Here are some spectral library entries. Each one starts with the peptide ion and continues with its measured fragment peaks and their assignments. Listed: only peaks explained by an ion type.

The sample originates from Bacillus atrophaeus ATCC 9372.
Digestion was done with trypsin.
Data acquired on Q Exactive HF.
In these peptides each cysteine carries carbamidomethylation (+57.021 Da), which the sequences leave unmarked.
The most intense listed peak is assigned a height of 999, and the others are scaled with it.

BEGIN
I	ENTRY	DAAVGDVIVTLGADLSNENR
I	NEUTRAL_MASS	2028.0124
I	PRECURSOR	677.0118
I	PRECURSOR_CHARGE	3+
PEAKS
143.1174  91 <int AV-CO>
157.0971  42 <int VG>
159.0762  352 <a2>
171.1127  71 <int AV>
173.1283  49 <int VT-CO>
175.1183  67 <y1>
185.1649  44 <int VI-CO>
187.0707  605 <b2>
187.1435  142 <int TL-CO>
201.1234  74 <int VT>
213.1593  62 <int VI>
215.1384  79 <int TL>
244.0919  67 <int NE>
258.1076  651 <b3>
272.1243  182 <int VGD>
272.1603  37 <int TLG>
289.1616  118 <y2>
329.1830  67 <a4>
343.1573  53 <int AVGD>
357.1733  154 <b4>
371.1905  87 <int VGDV>
385.2076  93 <int GDVI>
418.2021  68 <y3>
529.2188  53 <b6>
532.2450  143 <y4>
610.2778  36 <b7-H2O>
619.2778  463 <y5>
628.2922  173 <b7>
713.3760  42 <a8>
732.3629  349 <y6>
741.3784  116 <b8>
830.3629  36 <y7-NH3>
847.3881  342 <y7>
901.4016  39 <y8-NH3>
918.4269  210 <y8>
923.4731  40 <b10-H2O>
957.4337  78 <y9-H2O>
958.4201  125 <y9-NH3>
975.4460  999 <y9>
1088.5305  179 <y10>
1189.5782  249 <y11>
1288.6517  152 <y12>
END
Confidence: very high